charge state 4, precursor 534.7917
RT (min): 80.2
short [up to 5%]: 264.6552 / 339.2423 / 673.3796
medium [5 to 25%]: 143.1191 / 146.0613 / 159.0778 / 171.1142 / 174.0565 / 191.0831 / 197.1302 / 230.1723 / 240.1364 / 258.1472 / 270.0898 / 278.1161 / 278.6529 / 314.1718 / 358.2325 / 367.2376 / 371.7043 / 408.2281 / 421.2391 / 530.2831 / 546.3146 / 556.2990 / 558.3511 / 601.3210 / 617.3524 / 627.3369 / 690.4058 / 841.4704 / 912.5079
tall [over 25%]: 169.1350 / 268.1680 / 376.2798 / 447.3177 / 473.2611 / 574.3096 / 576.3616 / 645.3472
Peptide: (tmt)-QDTAPVAVSASW(kyn)NEAK(tmt)
Estimated probability: 0.85
Other contenders: none of these, probability 0.15
Modifications: a TMT 6/10/11-plex tag on the N-terminus, oxidation to kynurenine on W12 and a TMT 6/10/11-plex tag on K16; Elemental formula: C87[13C]8H152N22[15N]2O31; Theoretical neutral mass: 2135.1264 Da; Intensity explained: 85%; Bond coverage: 10 of 15; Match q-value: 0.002; Taxon: Desulfitobacterium hafniense
Fragment matches: 143.1191 = internal-VA-CO, 159.0778 = internal-SA, 169.1350 = internal-PV-CO, 171.1142 = internal-VA, 197.1302 = internal-PV, 230.1723 = intact tag, 240.1364 = internal-AVS-H2O, 258.1472 = internal-AVS, 268.1680 = internal-APV, 278.1161 = internal-SW(kyn), 358.2325 = b1, 367.2376 = internal-PVAV, 376.2798 = y1, 447.3177 = y2, 473.2611 = b2, 546.3146 = a3, 556.2990 = b3-H2O, 558.3511 = y3-H2O, 574.3096 = b3, 576.3616 = y3, 617.3524 = a4, 627.3369 = b4-H2O, 645.3472 = b4, 673.3796 = y4-NH3, 690.4058 = y4, 841.4704 = b6, 912.5079 = b7

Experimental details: The specimen is from Desulfitobacterium hafniense DCB-2. The sample was digested using trypsin. Spectra from Orbitrap Fusion Lumos, fragmentation method HCD.